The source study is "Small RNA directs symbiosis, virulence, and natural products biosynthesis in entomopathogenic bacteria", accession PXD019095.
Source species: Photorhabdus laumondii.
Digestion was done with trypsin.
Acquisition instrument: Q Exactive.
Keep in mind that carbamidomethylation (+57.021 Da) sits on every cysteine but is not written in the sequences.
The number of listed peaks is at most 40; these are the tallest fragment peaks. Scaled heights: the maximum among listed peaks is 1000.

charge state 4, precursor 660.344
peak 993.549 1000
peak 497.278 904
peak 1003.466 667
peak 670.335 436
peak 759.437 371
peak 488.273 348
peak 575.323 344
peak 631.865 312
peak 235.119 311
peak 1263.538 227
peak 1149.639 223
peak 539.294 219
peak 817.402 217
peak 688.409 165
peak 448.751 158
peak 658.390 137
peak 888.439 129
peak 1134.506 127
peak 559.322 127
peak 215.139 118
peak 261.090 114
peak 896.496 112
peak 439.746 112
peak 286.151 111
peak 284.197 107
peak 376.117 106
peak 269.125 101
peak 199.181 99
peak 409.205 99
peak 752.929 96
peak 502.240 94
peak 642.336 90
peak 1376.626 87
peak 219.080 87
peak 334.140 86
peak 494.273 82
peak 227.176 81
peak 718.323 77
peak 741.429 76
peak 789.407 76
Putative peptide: ERPGVMFADMELIGVPHTVVIGDR (almost certain, 98%)
PTMs: none | Theoretical neutral mass: 2637.3407 Da | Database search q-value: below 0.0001 | Source protein: Proline--tRNA ligase (proS, Q7N8M7) | Taxon: Photorhabdus laumondii
Peak identities:
993.549 y9
497.278 y9(2+)
1003.466 b9
670.335 b6
759.437 y7
488.273 y9-18(2+)
575.323 y11(2+)
631.865 y12(2+)
235.119 internal-PH
1149.639 y11
539.294 b5
817.402 b7
688.409 y13(2+)
448.751 y8(2+)
658.390 y6
888.439 b8
1134.506 b10
559.322 y5
261.090 internal-ME
896.496 y8
439.746 y8-18(2+)
286.151 b2
284.197 internal-LIG
376.117 internal-DME
269.125 b2-17
199.181 internal-LI-28
409.205 b7(2+)
752.929 y14(2+)
502.240 b9(2+)
642.336 a6
1376.626 b12
334.140 internal-FAD
227.176 internal-LI
741.429 y7-18
789.407 a7